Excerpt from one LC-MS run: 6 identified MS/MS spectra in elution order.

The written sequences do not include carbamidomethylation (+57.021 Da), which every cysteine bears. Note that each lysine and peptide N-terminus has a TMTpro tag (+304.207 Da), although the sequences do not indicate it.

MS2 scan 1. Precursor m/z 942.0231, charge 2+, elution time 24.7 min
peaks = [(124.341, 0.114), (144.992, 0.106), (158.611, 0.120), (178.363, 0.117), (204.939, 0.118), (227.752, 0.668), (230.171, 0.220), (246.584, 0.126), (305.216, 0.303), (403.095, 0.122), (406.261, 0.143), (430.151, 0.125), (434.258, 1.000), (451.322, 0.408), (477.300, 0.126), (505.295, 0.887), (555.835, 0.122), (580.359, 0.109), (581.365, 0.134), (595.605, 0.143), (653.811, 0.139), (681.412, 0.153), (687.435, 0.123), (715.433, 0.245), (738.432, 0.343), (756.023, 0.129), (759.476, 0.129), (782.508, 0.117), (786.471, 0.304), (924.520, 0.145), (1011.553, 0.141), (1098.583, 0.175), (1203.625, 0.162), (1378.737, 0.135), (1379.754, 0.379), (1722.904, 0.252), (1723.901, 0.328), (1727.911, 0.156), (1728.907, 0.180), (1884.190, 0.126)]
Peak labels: 451.322 y1, 580.359 y2, 681.412 y3, 738.432 y4, 434.258 b1, 505.295 b2, 715.433 b4, 786.471 b5, 406.261 a1, 477.300 a2, 687.435 a4, 305.216 intact tag
Likeliest peptide: EAPLASSANGTEK
Estimated confidence: very high
Other possibilities: none close
Formula: C68[13C]14H137N17[15N]4O28
Bonds covered: 8 of 12

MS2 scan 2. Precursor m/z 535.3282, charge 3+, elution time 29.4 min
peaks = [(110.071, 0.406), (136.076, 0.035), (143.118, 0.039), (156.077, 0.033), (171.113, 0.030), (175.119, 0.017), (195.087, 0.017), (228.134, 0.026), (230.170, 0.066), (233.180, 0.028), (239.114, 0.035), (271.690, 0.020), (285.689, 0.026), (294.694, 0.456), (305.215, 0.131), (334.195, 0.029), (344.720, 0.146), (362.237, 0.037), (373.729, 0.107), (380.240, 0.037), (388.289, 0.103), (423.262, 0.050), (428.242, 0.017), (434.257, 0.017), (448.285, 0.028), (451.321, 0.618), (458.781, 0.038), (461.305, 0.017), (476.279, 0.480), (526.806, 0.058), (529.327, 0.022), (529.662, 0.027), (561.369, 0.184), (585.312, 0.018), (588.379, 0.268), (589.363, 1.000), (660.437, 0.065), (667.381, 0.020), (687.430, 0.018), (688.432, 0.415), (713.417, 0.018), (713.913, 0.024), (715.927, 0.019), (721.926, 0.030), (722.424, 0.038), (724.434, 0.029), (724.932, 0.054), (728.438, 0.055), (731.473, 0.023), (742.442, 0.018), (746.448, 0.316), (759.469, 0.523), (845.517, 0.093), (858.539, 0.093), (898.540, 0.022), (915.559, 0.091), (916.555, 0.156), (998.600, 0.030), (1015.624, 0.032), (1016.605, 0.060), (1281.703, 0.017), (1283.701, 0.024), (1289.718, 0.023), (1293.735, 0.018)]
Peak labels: 451.321 y1, 588.379 y2, 294.694 y2 2+, 746.448 y4, 373.729 y4 2+, 845.517 y5, 423.262 y5 2+, 916.555 y6, 458.781 y6 2+, 1015.624 y7, 362.237 b1, 476.279 b2, 589.363 b3, 688.432 b4, 759.469 b5, 858.539 b6, 915.559 b7, 1016.605 b8, 728.438 y4-H2O, 742.442 b5-NH3, 898.540 b7-NH3, 998.600 b8-H2O, 448.285 a2, 561.369 a3, 660.437 a4, 731.473 a5, 529.327 parent-H2O 3+, 143.118 int VA-CO, 171.113 int VA, 228.134 int NL, 239.114 int TH, 110.071 H immonium, 305.215 intact tag, 529.662 parent-H2O 3+ isotope
Likeliest peptide: GNLVAVGTHK
Estimated confidence: high
Other possibilities: none close
Formula: C59[13C]14H124N16[15N]4O19
Bonds covered: 9 of 9

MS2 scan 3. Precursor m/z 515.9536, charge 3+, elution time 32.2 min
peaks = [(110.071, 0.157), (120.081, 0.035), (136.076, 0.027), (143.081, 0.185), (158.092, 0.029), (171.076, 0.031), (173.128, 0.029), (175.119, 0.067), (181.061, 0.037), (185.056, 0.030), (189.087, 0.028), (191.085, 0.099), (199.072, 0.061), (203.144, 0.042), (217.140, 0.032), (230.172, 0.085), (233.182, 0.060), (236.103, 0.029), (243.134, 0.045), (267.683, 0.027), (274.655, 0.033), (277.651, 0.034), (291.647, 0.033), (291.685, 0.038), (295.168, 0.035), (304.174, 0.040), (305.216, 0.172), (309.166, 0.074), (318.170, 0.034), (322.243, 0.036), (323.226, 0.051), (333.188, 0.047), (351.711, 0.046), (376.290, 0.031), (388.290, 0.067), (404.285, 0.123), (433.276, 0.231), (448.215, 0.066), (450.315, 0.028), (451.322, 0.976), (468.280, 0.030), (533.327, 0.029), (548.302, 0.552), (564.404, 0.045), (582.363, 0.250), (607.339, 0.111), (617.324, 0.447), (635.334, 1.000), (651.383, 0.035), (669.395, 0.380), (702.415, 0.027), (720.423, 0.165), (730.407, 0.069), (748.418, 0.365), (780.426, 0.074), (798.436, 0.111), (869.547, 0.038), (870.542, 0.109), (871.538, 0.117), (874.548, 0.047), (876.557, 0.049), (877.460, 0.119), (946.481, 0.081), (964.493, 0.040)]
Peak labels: 451.322 y1, 582.363 y2, 291.685 y2 2+, 669.395 y3, 798.436 y4, 433.276 b1, 548.302 b2, 635.334 b3, 748.418 b4, 877.460 b5, 964.493 b6, 651.383 y3-H2O, 780.426 y4-H2O, 617.324 b3-H2O, 730.407 b4-H2O, 946.481 b6-H2O, 607.339 a3, 720.423 a4, 243.134 int LE, 305.216 intact tag
Likeliest peptide: QDSLESMK
Estimated confidence: very high
Other possibilities: none close
Formula: C53[13C]14H114N12[15N]4O22S
Bonds covered: 7 of 7

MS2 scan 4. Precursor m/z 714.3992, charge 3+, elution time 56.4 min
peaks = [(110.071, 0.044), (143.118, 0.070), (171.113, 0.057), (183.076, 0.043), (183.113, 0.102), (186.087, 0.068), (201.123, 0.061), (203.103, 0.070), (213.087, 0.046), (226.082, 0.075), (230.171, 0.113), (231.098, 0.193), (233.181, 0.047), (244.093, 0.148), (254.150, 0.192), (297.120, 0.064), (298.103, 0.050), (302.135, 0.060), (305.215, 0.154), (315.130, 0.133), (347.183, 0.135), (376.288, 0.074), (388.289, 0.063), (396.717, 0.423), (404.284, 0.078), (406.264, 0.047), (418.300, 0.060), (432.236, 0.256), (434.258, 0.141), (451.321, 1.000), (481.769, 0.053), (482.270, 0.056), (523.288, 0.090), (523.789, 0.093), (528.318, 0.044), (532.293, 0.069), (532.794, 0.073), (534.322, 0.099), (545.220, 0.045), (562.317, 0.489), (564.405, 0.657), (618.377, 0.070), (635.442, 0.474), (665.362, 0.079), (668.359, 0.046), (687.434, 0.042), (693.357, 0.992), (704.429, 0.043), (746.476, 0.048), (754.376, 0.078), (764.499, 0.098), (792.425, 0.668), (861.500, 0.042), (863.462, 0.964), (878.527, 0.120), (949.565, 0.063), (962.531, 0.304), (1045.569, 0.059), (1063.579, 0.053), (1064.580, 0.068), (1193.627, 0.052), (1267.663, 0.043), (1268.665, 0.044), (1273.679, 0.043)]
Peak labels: 451.321 y1, 564.405 y2, 635.442 y3, 878.527 y5, 949.565 y6, 434.258 b1, 562.317 b2, 693.357 b3, 792.425 b4, 863.462 b5, 962.531 b6, 1063.579 b7, 746.476 y4-H2O, 861.500 y5-NH3, 1045.569 b7-H2O, 406.264 a1, 534.322 a2, 665.362 a3, 143.118 int VA-CO, 171.113 int VA, 183.113 int VT-H2O, 186.087 int AN, 201.123 int VT, 203.103 int TE-CO, 213.087 int TE-H2O, 226.082 int NE-H2O, 231.098 int TE, 244.093 int NE, 297.120 int EAN-H2O, 302.135 int TEA, 315.130 int EAN, 305.215 intact tag, 1064.580 b7 isotope
Likeliest peptide: EQMVAVTEANEALK
Estimated confidence: very high
Other possibilities: none close
Formula: C80[13C]14H159N19[15N]4O30S
Bonds covered: 12 of 13

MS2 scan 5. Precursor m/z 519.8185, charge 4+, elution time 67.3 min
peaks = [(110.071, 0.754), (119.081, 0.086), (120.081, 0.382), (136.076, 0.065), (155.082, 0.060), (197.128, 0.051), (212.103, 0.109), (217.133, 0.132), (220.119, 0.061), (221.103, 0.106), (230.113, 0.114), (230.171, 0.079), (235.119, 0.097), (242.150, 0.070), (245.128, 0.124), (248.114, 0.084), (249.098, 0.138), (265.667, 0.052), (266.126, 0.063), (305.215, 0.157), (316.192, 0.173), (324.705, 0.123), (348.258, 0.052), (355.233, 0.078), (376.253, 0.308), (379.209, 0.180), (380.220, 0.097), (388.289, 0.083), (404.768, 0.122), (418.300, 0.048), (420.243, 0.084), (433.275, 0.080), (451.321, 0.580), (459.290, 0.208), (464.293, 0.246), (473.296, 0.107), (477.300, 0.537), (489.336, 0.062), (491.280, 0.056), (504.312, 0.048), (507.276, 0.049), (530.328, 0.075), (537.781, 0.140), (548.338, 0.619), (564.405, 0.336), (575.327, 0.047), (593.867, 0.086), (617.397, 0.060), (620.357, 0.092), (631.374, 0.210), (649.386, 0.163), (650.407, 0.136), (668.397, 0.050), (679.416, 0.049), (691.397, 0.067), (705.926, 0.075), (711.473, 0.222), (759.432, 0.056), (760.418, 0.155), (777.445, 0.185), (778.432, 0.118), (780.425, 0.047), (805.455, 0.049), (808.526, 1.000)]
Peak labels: 451.321 y1, 564.405 y2, 711.473 y3, 808.526 y4, 404.768 y4 2+, 473.296 y5 2+, 593.867 y7 2+, 650.407 y8 2+, 376.253 b1, 477.300 b2, 548.338 b3, 649.386 b4, 777.445 b5, 705.926 y9-NH3 2+, 459.290 b2-H2O, 530.328 b3-H2O, 631.374 b4-H2O, 759.432 b5-H2O, 760.418 b5-NH3, 348.258 a1, 212.103 int TQ-H2O, 217.133 int PF-CO, 230.113 int TQ, 235.119 int HP, 242.150 int QL, 245.128 int PF, 266.126 int QH, 355.233 int QLL, 379.209 int LQH, 110.071 H immonium, 120.081 F immonium, 305.215 intact tag
Likeliest peptide: ATATQLLQHPFIK
Estimated confidence: very high
Other possibilities: none close
Formula: C84[13C]14H160N20[15N]4O24
Bonds covered: 11 of 12

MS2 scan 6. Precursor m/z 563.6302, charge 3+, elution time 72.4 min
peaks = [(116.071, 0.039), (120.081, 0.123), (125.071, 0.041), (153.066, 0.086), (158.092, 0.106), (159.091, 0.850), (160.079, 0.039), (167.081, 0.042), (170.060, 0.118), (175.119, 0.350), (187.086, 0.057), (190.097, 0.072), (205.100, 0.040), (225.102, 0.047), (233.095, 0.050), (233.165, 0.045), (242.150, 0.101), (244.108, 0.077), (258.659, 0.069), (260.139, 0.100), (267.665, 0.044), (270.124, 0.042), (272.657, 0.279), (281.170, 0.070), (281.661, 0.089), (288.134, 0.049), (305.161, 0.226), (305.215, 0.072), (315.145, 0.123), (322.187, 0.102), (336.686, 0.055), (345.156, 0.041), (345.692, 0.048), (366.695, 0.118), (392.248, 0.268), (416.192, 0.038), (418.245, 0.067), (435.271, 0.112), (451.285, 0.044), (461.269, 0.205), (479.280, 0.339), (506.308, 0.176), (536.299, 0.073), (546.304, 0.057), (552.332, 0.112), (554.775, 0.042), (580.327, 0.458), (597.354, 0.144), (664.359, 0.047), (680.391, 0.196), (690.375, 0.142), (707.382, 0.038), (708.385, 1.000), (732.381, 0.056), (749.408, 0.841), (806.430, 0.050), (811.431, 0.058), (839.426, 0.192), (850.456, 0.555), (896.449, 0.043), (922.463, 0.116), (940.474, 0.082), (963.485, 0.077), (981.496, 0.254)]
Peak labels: 175.119 y1, 322.187 y2, 435.271 y3, 506.308 y4, 749.408 y6, 850.456 y7, 981.496 y8, 392.248 b1, 479.280 b2, 580.327 b3, 708.385 b4, 839.426 b5, 940.474 b6, 158.092 y1-NH3, 305.161 y2-NH3, 418.245 y3-NH3, 546.304 y5-NH3, 732.381 y6-NH3, 366.695 y6-NH3 2+, 963.485 y8-H2O, 461.269 b2-H2O, 690.375 b4-H2O, 922.463 b6-H2O, 451.285 a2, 552.332 a3, 680.391 a4, 811.431 a5, 205.100 int MT-CO, 233.095 int MT, 242.150 int GAL, 244.108 int WG, 260.139 int TW-CO, 270.124 int TW-H2O, 288.134 int TW, 315.145 int WGA, 345.156 int TWG, 416.192 int TWGA, 120.081 F immonium, 159.091 W immonium, 305.215 intact tag
Likeliest peptide: SSTQMTWGALFR
Estimated confidence: very high
Other possibilities: none close
Formula: C69[13C]7H118N18[15N]2O21S
Bonds covered: 10 of 11

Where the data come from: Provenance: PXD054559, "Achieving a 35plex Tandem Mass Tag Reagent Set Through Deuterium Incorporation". Sample: Homo sapiens. Sample conditions: material: cells. The peptides result from digestion with trypsin. The peptide ions were fragmented by HCD.